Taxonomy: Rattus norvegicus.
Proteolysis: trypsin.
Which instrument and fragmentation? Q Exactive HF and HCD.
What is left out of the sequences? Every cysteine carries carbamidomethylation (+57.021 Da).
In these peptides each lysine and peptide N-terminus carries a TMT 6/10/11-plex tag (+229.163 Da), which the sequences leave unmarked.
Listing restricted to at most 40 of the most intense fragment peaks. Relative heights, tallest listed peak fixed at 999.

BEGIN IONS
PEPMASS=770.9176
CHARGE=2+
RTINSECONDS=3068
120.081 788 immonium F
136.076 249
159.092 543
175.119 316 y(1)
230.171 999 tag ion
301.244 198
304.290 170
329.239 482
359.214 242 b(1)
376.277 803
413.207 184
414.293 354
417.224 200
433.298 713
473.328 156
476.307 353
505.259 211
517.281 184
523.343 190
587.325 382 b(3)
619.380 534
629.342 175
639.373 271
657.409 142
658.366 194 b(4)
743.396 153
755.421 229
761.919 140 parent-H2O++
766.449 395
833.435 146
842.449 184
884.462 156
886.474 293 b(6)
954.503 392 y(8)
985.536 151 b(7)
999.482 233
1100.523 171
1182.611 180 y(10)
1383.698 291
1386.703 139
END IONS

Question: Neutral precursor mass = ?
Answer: Applying (m/z − 1.00728) × 2 yields 1539.821 Da.

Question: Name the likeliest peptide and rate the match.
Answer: ELDAVEVFFSR - 99%

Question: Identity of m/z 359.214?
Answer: m/z 359.214: b(1), the first residue (E), charge 1+.

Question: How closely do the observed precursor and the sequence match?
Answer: Since the calculated m/z is 770.9141, the error works out to +4.6 ppm.

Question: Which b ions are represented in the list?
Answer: b1, b3, b4, b6 and b7.